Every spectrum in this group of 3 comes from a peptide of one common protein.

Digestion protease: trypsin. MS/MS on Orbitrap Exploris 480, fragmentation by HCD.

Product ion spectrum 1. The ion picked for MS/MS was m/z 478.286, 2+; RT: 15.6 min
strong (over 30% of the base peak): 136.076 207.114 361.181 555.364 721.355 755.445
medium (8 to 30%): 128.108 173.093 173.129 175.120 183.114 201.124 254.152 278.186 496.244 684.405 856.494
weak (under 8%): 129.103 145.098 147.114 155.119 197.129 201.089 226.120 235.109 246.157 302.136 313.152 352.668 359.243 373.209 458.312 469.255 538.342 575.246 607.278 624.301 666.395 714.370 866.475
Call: VTAEPVIAR
Certainty: 99%
Explained peaks:
| m/z | ion |
|---|---|
| 145.098 | int. TA-CO |
| 173.093 | int. TA |
| 173.129 | a2 |
| 175.120 | y1 |
| 183.114 | b2-H2O |
| 197.129 | int. PV |
| 201.089 | int. AE |
| 201.124 | b2 |
| 246.157 | y2 |
| 254.152 | b3-H2O |
| 278.186 | y5^2+ |
| 302.136 | int. TAE |
| 359.243 | y3 |
| 458.312 | y4 |
| 538.342 | y5-NH3 |
| 555.364 | y5 |
| 666.395 | y6-H2O |
| 684.405 | y6 |
| 755.445 | y7 |
| 856.494 | y8 |

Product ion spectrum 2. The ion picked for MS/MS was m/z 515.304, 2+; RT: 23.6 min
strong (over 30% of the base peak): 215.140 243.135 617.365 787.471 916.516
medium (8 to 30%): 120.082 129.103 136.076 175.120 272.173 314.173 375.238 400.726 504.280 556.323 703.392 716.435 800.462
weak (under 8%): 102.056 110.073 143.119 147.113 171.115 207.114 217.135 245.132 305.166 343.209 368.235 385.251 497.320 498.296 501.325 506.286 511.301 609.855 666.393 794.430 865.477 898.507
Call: IEAVLETVR
Certainty: 99%
Explained peaks:
| m/z | ion |
|---|---|
| 102.056 | imm E |
| 143.119 | int. AV-CO |
| 171.115 | int. AV |
| 175.120 | y1 |
| 215.140 | a2 |
| 243.135 | b2 |
| 314.173 | b3 |
| 375.238 | y3 |
| 504.280 | y4 |
| 617.365 | y5 |
| 716.435 | y6 |
| 787.471 | y7 |
| 898.507 | y8-H2O |
| 916.516 | y8 |

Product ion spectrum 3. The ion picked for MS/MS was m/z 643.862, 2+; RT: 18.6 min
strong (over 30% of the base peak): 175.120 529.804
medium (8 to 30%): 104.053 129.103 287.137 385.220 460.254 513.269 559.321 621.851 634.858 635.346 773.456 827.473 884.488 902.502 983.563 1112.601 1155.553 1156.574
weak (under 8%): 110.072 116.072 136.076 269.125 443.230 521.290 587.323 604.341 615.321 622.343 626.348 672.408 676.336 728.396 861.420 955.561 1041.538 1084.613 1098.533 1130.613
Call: LDRETLVGVER
Certainty: 99%
Explained peaks:
| m/z | ion |
|---|---|
| 175.120 | y1 |
| 287.137 | y2-NH3 |
| 385.220 | b3 |
| 443.230 | y4-NH3 |
| 460.254 | y4 |
| 521.290 | y9-NH3^2+ |
| 529.804 | y9^2+ |
| 559.321 | y5 |
| 587.323 | y10^2+ |
| 615.321 | b5 |
| 634.858 | precursor-H2O^2+ |
| 635.346 | precursor-NH3^2+ |
| 672.408 | y6 |
| 728.396 | b6 |
| 773.456 | y7 |
| 827.473 | b7 |
| 884.488 | b8 |
| 902.502 | y8 |
| 955.561 | a9 |
| 983.563 | b9 |
| 1084.613 | a10 |
| 1112.601 | b10 |

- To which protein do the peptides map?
  Molybdopterin molybdenumtransferase (C3Y92_15530, A0A4V0YR49, Solidesulfovibrio carbinolicus).

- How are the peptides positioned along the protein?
  LDRETLVGVER (23-33), VTAEPVIAR (43-51), IEAVLETVR (606-614).

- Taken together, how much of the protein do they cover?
  The sequence coverage is 29 of 645 residues, equal to 4%.